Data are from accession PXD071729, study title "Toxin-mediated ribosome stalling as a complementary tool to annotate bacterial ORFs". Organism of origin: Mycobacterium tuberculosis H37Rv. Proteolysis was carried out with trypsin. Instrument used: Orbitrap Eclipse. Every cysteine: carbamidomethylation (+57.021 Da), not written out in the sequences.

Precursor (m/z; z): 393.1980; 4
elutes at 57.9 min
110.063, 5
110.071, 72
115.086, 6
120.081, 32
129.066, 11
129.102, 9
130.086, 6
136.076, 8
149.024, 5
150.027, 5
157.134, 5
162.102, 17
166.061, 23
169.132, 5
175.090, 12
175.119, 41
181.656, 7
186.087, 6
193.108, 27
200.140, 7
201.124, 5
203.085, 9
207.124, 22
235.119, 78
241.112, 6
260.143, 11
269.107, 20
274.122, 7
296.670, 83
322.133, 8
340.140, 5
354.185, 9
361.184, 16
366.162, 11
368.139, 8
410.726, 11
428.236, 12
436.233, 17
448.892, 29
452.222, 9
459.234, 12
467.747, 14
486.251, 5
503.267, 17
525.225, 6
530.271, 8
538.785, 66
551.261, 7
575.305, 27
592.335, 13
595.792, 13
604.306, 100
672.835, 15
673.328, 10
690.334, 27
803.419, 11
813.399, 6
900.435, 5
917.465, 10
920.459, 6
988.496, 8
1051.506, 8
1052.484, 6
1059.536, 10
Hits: {"GAPHMAANLDFNRR": "secure"}
Molecular formula: C66H104N24O19S
Precursor mass error: -0.1 ppm
Share of listed intensity explained: 77%
Source protein: Possible dioxygenase (Rv3161c, O53311)
Protein positions: 130-143
Protein's organism: Mycobacterium tuberculosis
Observed mass: 1568.763 Da
Fragment annotation:
110.063, 5 <unassigned>
110.071, 72 <imm. H>
115.086, 6 <unassigned>
120.081, 32 <imm. F>
129.066, 11 <b2>
129.102, 9 <unassigned>
130.086, 6 <unassigned>
136.076, 8 <unassigned>
149.024, 5 <unassigned>
150.027, 5 <unassigned>
157.134, 5 <unassigned>
162.102, 17 <unassigned>
166.061, 23 <unassigned>
169.132, 5 <unassigned>
175.090, 12 <int(MA-CO)>
175.119, 41 <y1>
181.656, 7 <unassigned>
186.087, 6 <int(AN)>
193.108, 27 <unassigned>
200.140, 7 <unassigned>
201.124, 5 <unassigned>
203.085, 9 <int(MA)>
207.124, 22 <int(PH-CO)>
235.119, 78 <int(PH)>
241.112, 6 <int(HM-CO)>
260.143, 11 <unassigned>
269.107, 20 <int(HM)>
274.122, 7 <int(MAA)>
296.670, 83 <y4++>
322.133, 8 <unassigned>
340.140, 5 <unassigned>
354.185, 9 <y5++>
361.184, 16 <y12++++>
366.162, 11 <int(PHM)>
368.139, 8 <unassigned>
410.726, 11 <y6++>
428.236, 12 <y3-NH3>
436.233, 17 <unassigned>
448.892, 29 <y11+++>
452.222, 9 <unassigned>
459.234, 12 <y7-NH3++>
467.747, 14 <y7++>
486.251, 5 <unassigned>
503.267, 17 <y8++>
525.225, 6 <unassigned>
530.271, 8 <y9-NH3++>
538.785, 66 <y9++>
551.261, 7 <unassigned>
575.305, 27 <y4-NH3>
592.335, 13 <y4>
595.792, 13 <y10-NH3++>
604.306, 100 <y10++>
672.835, 15 <y11++>
673.328, 10 <unassigned>
690.334, 27 <y5-NH3>
803.419, 11 <y6-NH3>
813.399, 6 <unassigned>
900.435, 5 <unassigned>
917.465, 10 <y7-NH3>
920.459, 6 <unassigned>
988.496, 8 <y8-NH3>
1051.506, 8 <unassigned>
1052.484, 6 <unassigned>
1059.536, 10 <y9-NH3>